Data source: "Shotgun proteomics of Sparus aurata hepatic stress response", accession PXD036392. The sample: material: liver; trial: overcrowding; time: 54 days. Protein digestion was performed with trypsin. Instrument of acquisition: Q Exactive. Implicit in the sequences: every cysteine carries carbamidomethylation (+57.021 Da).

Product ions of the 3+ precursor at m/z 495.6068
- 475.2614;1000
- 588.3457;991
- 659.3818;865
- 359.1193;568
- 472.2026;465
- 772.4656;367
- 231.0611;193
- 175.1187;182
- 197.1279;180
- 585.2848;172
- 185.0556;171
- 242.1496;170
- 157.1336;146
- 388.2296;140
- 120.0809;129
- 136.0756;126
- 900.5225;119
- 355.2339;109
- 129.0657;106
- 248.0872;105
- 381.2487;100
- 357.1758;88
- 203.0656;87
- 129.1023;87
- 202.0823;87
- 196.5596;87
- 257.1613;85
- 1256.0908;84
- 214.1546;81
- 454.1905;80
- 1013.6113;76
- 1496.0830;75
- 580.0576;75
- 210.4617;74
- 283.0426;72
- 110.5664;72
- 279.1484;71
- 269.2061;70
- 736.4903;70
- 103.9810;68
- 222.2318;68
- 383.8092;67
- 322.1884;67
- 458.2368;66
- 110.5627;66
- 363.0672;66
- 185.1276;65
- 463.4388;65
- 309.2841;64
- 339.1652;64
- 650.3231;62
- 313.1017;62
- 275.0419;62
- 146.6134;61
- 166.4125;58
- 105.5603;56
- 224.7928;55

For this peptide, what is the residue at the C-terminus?
Arginine, written R.

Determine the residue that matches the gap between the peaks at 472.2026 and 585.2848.
Peak-to-peak difference 113.0822; matches leucine or isoleucine (L/I), residue mass 113.0841.

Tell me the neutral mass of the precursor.
Taking the proton mass 1.00728 off the m/z and then multiplying by 3 gives 1483.799 Da.

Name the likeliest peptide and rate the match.
DDQLIQLAISNVR
How sure: 0.99

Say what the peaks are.
157.1336 (LA-CO internal), 175.1187 (y1), 185.1276 (LA internal), 202.0823 (SN internal), 203.0656 (a2), 214.1546 (QL-CO internal), 231.0611 (b2), 242.1496 (QL internal), 257.1613 (y2-NH3), 355.2339 (QLI internal), 357.1758 (DQL internal), 359.1193 (b3), 388.2296 (y3), 454.1905 (b4-H2O), 458.2368 (y4-NH3), 472.2026 (b4), 475.2614 (y4), 585.2848 (b5), 588.3457 (y5), 659.3818 (y6), 772.4656 (y7), 900.5225 (y8), 1013.6113 (y9)

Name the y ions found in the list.
y1, y3, y4, y5, y6, y7, y8 and y9.

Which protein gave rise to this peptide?
Microsomal triglyceride transfer protein (MTTP, A0A671WSY9), residues 82 to 94.